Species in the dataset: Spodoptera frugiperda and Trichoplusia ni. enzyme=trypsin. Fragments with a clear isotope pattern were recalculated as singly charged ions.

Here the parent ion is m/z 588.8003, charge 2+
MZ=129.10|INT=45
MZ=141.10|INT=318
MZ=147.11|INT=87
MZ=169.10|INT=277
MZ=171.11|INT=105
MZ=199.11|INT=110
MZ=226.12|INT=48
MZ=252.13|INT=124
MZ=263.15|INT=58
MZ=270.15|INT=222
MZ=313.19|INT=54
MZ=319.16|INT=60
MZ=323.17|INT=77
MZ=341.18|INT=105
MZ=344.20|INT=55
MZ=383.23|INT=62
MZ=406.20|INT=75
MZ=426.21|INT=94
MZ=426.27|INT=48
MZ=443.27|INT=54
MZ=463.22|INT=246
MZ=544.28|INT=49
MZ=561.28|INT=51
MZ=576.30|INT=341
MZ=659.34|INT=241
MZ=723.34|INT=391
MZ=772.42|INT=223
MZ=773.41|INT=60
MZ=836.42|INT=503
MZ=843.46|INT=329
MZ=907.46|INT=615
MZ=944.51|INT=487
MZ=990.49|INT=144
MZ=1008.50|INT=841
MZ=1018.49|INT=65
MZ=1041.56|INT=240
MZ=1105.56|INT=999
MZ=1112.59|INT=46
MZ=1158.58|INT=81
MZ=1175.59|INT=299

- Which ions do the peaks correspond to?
  y(1) +K	147.11
y(3) +GD	319.16
y(4) +S	406.20
y(5) +G	463.22
y(6) +L	576.30
y(7) +M(ox)	723.34
y(8) +L	836.42
y(9) +A	907.46
y(10) +T	1008.50
y(11) +P	1105.56
b(2) +AP	169.10
b(3) +T	270.15
b(4) +A	341.18
y(1)-H2O	129.10
y(7)-CH4SO	659.34
y(8)-CH4SO	772.42
y(9)-CH4SO	843.46
y(10)-CH4SO	944.51
y(10)-H2O	990.49
y(11)-CH4SO	1041.56
y(11)-H2O²⁺	544.28
b(3)-H2O	252.13
b(4)-H2O	323.17
a(2)	141.10
a(4)	313.19
int. LG	171.11
int. PT	199.11
int. PTAL	383.23

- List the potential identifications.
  {"APTALM(ox)LGSGDK": "99%"}

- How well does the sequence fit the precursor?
  We calculate m/z 588.8001, so the error is +0.4 ppm.

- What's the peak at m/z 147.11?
  It is y(1) at m/z 147.11: the last residue (K), charge 1+.